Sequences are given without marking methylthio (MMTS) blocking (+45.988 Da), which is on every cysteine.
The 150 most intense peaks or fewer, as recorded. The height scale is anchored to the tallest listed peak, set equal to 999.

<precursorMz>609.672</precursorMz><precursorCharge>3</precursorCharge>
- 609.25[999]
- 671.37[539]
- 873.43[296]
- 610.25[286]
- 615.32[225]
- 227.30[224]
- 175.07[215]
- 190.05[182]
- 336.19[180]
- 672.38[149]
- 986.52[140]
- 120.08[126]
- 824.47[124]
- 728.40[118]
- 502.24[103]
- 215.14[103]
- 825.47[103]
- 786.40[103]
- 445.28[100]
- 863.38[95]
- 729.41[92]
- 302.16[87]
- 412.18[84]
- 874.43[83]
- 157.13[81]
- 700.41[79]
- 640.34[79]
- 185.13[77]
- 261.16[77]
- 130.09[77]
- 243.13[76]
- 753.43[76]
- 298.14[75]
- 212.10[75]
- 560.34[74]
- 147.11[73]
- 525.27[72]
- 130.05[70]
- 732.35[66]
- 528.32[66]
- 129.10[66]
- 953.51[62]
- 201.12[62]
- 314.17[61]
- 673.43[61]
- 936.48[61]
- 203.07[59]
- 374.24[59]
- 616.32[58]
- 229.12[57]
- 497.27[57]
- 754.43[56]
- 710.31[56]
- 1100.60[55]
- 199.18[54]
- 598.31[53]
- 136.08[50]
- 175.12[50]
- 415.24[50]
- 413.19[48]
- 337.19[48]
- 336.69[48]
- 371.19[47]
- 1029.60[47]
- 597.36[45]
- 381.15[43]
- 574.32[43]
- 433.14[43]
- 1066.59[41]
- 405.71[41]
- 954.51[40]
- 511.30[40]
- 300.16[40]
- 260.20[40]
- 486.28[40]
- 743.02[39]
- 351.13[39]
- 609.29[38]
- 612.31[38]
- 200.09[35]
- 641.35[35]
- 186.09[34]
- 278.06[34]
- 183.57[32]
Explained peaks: [(129.10, "y1-18"), (130.09, "y1-17"), (147.11, "y1"), (157.13, "a2"), (185.13, "b2"), (260.20, "y2"), (298.14, "internal PEA"), (300.16, "internal ELG"), (302.16, "internal LGM"), (314.17, "b3"), (336.19, "y6^2"), (336.69, "y6^2+i"), (371.19, "internal AELG"), (374.24, "y3"), (412.18, "internal PEAN"), (413.19, "internal PEAN+i"), (415.24, "internal LGML"), (445.28, "y4"), (525.27, "internal PEANI"), (574.32, "y5"), (615.32, "b6"), (616.32, "b6+i"), (671.37, "y6"), (672.38, "y6+i"), (700.41, "a7"), (728.40, "b7"), (729.41, "b7+i"), (786.40, "y7"), (873.43, "y8"), (874.43, "y8+i"), (986.52, "y9")]
Best match: IAELGMLLLSDPEANIK (prob. 0.99)
Chemical formula: C81H139N19O26S
Explained intensity: 41%
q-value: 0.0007

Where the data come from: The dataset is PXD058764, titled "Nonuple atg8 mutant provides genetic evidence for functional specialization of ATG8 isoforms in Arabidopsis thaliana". The analysed material came from Arabidopsis thaliana. Sample conditions: strain: Col-0; material: seedlings, 7-day-old; extract: streptavidin pull-down of biotinylated proteins, on-bead trypsin digest. Proteolysis: trypsin. The spectra come from Orbitrap Exploris 480, and fragmentation was by HCD.